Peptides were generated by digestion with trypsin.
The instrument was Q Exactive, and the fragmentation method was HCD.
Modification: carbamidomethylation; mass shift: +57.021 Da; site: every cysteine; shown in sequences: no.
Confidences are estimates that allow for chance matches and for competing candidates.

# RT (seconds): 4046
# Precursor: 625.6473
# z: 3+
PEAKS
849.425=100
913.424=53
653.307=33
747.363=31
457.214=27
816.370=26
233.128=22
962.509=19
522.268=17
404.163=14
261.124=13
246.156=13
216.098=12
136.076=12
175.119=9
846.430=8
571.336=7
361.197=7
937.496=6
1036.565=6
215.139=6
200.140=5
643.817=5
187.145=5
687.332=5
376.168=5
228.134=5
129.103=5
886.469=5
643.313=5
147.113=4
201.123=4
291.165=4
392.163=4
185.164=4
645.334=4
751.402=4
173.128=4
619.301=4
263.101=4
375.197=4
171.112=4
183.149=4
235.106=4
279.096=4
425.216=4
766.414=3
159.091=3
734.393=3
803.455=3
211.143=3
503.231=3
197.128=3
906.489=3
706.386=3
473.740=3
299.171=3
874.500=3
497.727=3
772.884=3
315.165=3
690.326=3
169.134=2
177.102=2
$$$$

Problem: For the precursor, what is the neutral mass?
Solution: 1873.920 Da, found by subtracting 1.00728 from the m/z and multiplying the difference by 3.

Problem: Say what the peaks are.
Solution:
* 175.119 = y1 +R
* 246.156 = y2 +A
* 375.197 = y3 +E
* 522.268 = y4 +F
* 653.307 = y5 +M
* 816.370 = y6 +Y
* 913.424 = y7 +P
* 457.214 = y7²⁺
* 361.197 = b3 +GFR
* 571.336 = b5 +PL
* 734.393 = b6 +Y
* 849.425 = b7 +D
* 425.216 = b7²⁺
* 962.509 = b8 +I
* 177.102 = a2
* 183.149 = internal-PL-CO
* 211.143 = internal-PL
* 233.128 = internal-PY-CO
* 261.124 = internal-PY
* 279.096 = internal-YD
* 392.163 = internal-PYM
* 136.076 = Y immonium

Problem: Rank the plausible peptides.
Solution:
#1 GFRPLYDIPYMFEAR (very high)

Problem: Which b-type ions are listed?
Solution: b3, b5, b6, b7 and b8.

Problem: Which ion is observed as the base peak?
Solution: At m/z 849.425: b7, corresponding to the first 7 residues (GFRPLYD), charge 1+.

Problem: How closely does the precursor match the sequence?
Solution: We calculate m/z 625.6468, so the error is +0.8 ppm.

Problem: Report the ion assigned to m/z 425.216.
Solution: m/z: 425.216 | Ion: b7²⁺ | Description: the first 7 residues (GFRPLYD), charge 2+